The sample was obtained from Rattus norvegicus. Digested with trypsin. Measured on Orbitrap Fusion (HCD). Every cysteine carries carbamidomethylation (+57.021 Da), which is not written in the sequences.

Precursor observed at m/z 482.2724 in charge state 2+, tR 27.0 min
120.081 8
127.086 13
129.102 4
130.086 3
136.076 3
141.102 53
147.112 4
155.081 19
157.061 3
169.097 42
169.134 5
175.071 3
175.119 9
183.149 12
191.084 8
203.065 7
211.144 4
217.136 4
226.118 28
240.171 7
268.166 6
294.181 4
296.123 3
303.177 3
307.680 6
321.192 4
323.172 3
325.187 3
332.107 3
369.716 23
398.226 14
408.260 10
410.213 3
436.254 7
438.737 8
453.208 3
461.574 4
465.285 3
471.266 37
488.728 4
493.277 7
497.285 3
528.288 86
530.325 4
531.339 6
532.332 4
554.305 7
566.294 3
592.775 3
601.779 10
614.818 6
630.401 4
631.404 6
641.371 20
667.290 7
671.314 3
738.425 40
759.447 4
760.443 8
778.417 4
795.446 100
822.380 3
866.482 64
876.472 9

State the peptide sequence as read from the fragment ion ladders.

Precursor record: m/z 482.2724 | charge 2+ | neutral mass 962.530 Da.

y ladder, read from the C-terminal end, beginning with water plus a proton (19.018):
y1 175.119: +156.101 = R
y ion 303.177: +128.058 = possibly Q, or A + G (order not shown)
y ion 471.266: +168.089 = possibly A + P (order not shown)
y ion 528.288: +57.022 = G
y ion 641.371: +113.083 = L/I
y ion 738.425: +97.054 = P
y ion 795.446: +57.021 = G
y ion 866.482: +71.036 = A
MH+ - last y ion: 97.06 = P

From a start of one proton (1.007), the b ions read from the N-terminal end:
b2 169.097: +168.090 = possibly A + P (order not shown)
b3 226.118: +57.021 = G
b4 323.172: +97.054 = P
b5 436.254: +113.082 = L/I
b6 493.277: +57.023 = G

From these steps alone: PAGPLG<gap 168.089><gap 128.058>R. Leu and Ile weigh the same, so both are written L.

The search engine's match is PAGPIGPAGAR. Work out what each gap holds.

PA accounts for the 168.089 gap (calc. 168.090).
GA accounts for the 128.058 gap (calc. 128.059).
The whole peptide comes to 962.530 Da, against 962.530 measured.

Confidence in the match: near certain, 99%
Assigned peaks: 795.446 [y9]; 528.288 [y6]; 866.482 [y10]; 141.102 [a2]; 169.097 [b2]; 738.425 [y8]; 471.266 [y5]; 226.118 [b3]; 369.716 [y8^2+]; 641.371 [y7]; 155.081 [int GP]; 398.226 [y9^2+]; 127.086 [int GP-CO]; 183.149 [int PI-CO]; 408.260 [a5]; 175.119 [y1]; 493.277 [b6]; 436.254 [b5]; 268.166 [int GPI]; 778.417 [y9-NH3]; 211.144 [int PI]; 321.192 [y7^2+]; 323.172 [b4]; 325.187 [int GPIG]; 465.285 [a6]; 303.177 [y3]